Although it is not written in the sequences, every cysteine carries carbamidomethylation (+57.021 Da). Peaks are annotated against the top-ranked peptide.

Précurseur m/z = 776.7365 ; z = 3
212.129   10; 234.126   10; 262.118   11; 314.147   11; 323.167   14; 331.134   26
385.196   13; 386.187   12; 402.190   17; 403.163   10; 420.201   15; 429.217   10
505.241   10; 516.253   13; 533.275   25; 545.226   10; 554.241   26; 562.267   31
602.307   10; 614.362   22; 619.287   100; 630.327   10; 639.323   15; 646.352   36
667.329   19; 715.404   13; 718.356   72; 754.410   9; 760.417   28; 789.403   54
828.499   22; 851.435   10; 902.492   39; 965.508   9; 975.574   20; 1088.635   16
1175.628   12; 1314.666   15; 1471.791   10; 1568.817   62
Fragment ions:
y4: 505.241
y5: 562.267
y6: 619.287
y7: 718.356
y8: 789.403
y9: 902.492
y15: 1568.817
b2: 262.118
b5: 533.275
b6: 646.352
b7: 760.417
y5-NH3: 545.226
y8-H2O++: 386.187
b3-H2O: 331.134
b4-NH3: 403.163
b5-NH3: 516.253
a2: 234.126
internal-PPQAC: 554.241
internal-PPQACI: 667.329
Suggested sequence: NFSAIINPPQACILAVGGSENR
Match probability: 90%
Mods: only the fixed ones
Elemental formula: C100H162N30O32S
Theoretical neutral mass: 2327.1692 Da
Mass error: +7.9 ppm
Share of listed intensity explained: 68%
Stretches of unproven order: N1-F2, S3-I5, P8-I13, S19-R22

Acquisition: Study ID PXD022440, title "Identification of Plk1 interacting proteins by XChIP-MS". Derived from Xenopus laevis. The study asks which chromatin-bound and nuclear proteins interact with Polo-like kinase 1 during unperturbed DNA replication in Xenopus egg extracts. Sperm nuclei replicated in extract for 15 or 60 minutes were cross-linked, their chromatin was sheared, and it was immunoprecipitated with anti-Plk1 or pre-immune control serum before shotgun proteomics. Conditions of this sample: material: chromatin immunoprecipitate from sperm nuclei replicated in egg extract; extract: formaldehyde cross-linked chromatin immunoprecipitation, in-gel tryptic digest. Peptides were generated by digestion with trypsin. Tandem mass spectra were obtained on TripleTOF 4600.